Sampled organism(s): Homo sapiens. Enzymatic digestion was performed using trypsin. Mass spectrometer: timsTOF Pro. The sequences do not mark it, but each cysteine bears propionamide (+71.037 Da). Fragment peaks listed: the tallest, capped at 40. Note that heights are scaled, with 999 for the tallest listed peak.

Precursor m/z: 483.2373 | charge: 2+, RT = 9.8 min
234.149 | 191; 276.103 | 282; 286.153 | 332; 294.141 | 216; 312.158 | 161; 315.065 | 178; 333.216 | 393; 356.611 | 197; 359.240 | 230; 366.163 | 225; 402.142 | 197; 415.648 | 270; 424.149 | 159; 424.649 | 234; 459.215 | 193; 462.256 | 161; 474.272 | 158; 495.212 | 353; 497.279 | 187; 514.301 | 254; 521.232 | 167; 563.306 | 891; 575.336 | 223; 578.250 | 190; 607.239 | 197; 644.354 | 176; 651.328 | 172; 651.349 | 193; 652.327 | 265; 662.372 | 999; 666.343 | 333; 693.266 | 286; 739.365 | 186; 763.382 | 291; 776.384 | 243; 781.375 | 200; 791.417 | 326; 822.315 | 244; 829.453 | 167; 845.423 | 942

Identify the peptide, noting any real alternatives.
CEVTEVSK
Reliability: 99%
Runners-up: none close

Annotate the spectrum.
234.149 [y2]; 276.103 [a2]; 333.216 [y3]; 462.256 [y4]; 563.306 [y5]; 644.354 [y6-H2O]; 662.372 [y6]; 791.417 [y7]

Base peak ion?
m/z 662.372 is identified as y6, representing the last 6 residues (VTEVSK), charge 1+.

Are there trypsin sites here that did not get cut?
Zero missed sites.

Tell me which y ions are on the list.
y2, y3, y4, y5, y6 and y7.

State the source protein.
Activator of 90 kDa heat shock protein ATPase homolog 1 (AHSA1, O95433), residues 56 to 63.